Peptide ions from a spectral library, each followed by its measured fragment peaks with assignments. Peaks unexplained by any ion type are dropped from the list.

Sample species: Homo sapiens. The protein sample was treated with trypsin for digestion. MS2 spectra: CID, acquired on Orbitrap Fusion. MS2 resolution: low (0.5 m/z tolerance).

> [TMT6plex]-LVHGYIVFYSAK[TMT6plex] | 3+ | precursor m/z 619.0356
376.4:78 [y1],400.4:17 [b5++],447.5:47 [y2],456.9:58 [b6++],506.6:97 [b7++],534.4:50 [y3],580.0:100 [b8++],610.4:13 [y8++],661.5:71 [b9++],705.3:44 [b10++]
740.7:19 [b11++],844.5:26 [y5]
Match probability: 99%

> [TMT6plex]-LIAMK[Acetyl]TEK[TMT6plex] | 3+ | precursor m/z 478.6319
376.3:19 [y1],377.4:2 [y1 M+1],379.8:10 [y4-H2O++],388.9:5 [y4++],414.9:38 [b5++],445.4:6 [y5-H2O++],454.3:4 [y5++],456.4:8 [b2],465.4:30 [b6++],472.7:100 [parent-H2O+++]
505.3:17 [y2],520.9:18 [b7-H2O++],527.4:7 [b3],530.0:8 [b7++],606.3:26 [y3],607.4:4 [y3 M+1],658.4:8 [b4],828.6:6 [b5]
Match probability: 99%

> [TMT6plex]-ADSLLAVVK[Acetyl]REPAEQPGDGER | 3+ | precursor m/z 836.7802
361.2:29 [y3],416.3:13 [b2],663.2:16 [b10++],727.5:17 [b11++],741.2:14 [y7-NH3],758.1:15 [y7],767.2:22 [b12-H2O++],800.5:14 [b6],805.2:43 [y14++],811.6:12 [b13++]
899.6:9 [b7],947.3:9 [y17++],1047.5:30 [y19++],1055.4:12 [y10],1075.0:100 [b18++],1167.8:27 [b20++]
Match probability: 99%

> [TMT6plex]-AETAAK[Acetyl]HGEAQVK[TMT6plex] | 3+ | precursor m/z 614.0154
376.3:59 [y1],475.3:36 [y2],491.0:35 [b7++],499.2:46 [y7++],519.3:34 [b8++],583.7:100 [b9++],608.0:95 [parent-H2O+++],674.4:65 [y4],683.5:49 [b11++],733.0:44 [b12++]
860.5:71 [y6]
Match probability: 99%